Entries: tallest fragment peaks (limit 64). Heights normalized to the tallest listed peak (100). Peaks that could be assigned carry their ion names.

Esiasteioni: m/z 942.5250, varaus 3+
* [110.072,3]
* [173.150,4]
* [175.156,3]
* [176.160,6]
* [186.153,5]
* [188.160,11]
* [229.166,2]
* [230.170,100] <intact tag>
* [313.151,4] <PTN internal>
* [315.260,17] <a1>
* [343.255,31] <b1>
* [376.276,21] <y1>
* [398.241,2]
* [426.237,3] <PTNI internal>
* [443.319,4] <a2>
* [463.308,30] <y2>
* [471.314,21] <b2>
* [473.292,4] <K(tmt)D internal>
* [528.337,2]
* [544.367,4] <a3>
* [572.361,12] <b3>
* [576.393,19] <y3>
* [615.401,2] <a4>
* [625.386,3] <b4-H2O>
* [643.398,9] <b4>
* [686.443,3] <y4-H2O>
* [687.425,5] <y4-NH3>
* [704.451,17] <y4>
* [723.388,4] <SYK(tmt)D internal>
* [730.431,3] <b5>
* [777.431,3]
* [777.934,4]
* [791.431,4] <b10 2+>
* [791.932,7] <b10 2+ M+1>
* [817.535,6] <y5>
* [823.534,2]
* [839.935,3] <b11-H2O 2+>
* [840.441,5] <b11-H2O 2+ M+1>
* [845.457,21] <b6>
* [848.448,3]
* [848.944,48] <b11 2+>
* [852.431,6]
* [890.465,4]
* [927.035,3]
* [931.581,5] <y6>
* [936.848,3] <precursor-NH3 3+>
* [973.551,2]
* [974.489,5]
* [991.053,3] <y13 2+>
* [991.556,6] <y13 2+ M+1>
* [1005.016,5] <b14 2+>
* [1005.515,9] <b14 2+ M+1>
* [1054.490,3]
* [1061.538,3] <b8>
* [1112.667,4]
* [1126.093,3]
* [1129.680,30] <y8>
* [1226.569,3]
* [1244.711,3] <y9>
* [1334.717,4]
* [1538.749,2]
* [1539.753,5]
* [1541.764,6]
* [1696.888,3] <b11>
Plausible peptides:
- (tmt)-LQTASDESYK(tmt)DPTNIQLSK(tmt) (near certain)
Mods: a TMT 6/10/11-plex tag on the N-terminus, a TMT 6/10/11-plex tag on K10 and a TMT 6/10/11-plex tag on K19; Chemical formula: C115[13C]12H208N27[15N]3O41; Calculated monoisotopic mass: 2824.5427 Da; Precursor mass error: +3.7 ppm; Explained intensity: 83%; Cleavages seen: 15 of 18; Stretches of unproven order: E7-S8, Y9-K10, P12-T13

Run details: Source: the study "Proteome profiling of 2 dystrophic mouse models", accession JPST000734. The sample under study is from Mus musculus. Sample details: strain: C57BL/6 background; material: tibialis anterior muscle; health: mixed: healthy and Duchenne muscular dystrophy models; time: 16 weeks of age; multiplexed genotypes: wild type, mdx, mdx52 (3 mice each); fraction: IEF fraction 48. Enzyme: trypsin. Instrument: Q Exactive; fragmentation: HCD.